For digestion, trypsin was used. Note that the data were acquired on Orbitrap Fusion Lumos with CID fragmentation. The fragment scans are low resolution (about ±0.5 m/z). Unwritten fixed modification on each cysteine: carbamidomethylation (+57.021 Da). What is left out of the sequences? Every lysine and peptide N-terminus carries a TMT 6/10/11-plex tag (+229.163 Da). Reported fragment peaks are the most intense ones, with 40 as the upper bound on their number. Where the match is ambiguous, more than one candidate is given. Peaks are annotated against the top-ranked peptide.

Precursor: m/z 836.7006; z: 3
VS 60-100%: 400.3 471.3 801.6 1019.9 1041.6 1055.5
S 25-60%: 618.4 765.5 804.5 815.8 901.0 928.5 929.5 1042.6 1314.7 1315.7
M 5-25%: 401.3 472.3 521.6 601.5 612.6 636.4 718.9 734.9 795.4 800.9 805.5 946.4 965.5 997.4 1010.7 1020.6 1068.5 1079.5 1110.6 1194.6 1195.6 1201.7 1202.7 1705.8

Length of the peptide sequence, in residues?
The peptide is 18 residues long.

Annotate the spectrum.
y3: 400.3
y3 isotope: 401.3
y4: 471.3
y4 isotope: 472.3
b8^2+: 601.5
y5: 618.4
b4: 636.4
b5: 765.5
y6: 804.5
y6 isotope: 805.5
b6: 928.5
b6 isotope: 929.5
b14-H2O^2+: 1010.7
b14^2+: 1019.9
b7: 1041.6
y8: 1079.5
y9: 1194.6
y9 isotope: 1195.6
b8: 1201.7
b8 isotope: 1202.7
b9: 1314.7

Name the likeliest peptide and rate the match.
1. DAGYEYLCIDDCWM(ox)APQR | high, 99%